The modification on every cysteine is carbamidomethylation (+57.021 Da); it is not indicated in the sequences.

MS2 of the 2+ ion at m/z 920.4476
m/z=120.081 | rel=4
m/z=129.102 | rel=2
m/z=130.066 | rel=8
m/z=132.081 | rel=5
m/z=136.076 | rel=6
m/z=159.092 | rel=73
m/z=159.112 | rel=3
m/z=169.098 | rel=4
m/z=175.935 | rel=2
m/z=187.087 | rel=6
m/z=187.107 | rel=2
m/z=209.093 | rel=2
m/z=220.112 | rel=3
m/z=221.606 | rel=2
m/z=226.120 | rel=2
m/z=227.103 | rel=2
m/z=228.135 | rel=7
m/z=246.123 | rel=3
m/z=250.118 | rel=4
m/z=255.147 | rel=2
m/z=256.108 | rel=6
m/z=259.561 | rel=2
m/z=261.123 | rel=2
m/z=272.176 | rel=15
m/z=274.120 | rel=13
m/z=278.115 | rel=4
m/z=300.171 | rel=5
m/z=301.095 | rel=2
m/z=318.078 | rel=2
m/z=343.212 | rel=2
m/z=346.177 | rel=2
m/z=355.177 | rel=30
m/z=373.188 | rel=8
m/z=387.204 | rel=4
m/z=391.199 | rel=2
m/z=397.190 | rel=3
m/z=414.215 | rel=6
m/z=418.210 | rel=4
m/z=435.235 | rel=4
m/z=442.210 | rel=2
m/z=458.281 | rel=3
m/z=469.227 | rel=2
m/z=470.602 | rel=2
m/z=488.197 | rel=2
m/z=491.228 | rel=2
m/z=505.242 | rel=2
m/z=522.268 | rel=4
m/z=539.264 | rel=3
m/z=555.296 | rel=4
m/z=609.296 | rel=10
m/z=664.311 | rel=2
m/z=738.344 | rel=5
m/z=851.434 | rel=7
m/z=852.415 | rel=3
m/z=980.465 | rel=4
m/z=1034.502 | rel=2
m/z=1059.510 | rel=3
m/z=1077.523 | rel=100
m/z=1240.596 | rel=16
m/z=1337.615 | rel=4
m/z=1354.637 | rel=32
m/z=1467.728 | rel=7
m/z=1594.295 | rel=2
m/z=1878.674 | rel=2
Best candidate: VSWINYPELESSPYR (prob. 0.98)
Molecular formula: C85H122N20O26
Theoretical neutral mass: 1838.8839 Da
Error: -1.8 ppm
Matched intensity: 84%
Cleavages seen: 11 of 14
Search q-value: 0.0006
Precursor neutral mass: 1838.881 Da
Fragment matches: 435.235 [y3]; 522.268 [y4]; 609.296 [y5]; 738.344 [y6]; 851.434 [y7]; 980.465 [y8]; 1077.523 [y9]; 539.264 [y9^2]; 1240.596 [y10]; 1354.637 [y11]; 1467.728 [y12]; 187.107 [b2]; 373.188 [b3]; 418.210 [y3-NH3]; 505.242 [y4-NH3]; 1059.510 [y9-H2O]; 1337.615 [y11-NH3]; 169.098 [b2-H2O]; 355.177 [b3-H2O]; 159.112 [a2]; 209.093 [int(PE-H2O)]; 227.103 [int(PE)]; 228.135 [int(IN)]; 246.123 [int(SW-CO)]; 250.118 [int(NY-CO)]; 256.108 [int(SW-H2O)]; 261.123 [int(YP)]; 272.176 [int(WI-CO)]; 274.120 [int(SW)]; 278.115 [int(NY)]; 300.171 [int(WI)]; 387.204 [int(SWI)]; 391.199 [int(INY)]; 414.215 [int(WIN)]; 469.227 [int(PELE)]; 136.076 [imm Y]; 159.092 [imm W]

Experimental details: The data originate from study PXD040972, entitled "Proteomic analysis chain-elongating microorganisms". Recorded for this sample: organism: Clostridium kluyveri-dominated enrichment culture; material: cell pellet; medium: mineral medium. Proteins were proteolysed with trypsin. Spectra were acquired by HCD fragmentation; the instrument was Q Exactive.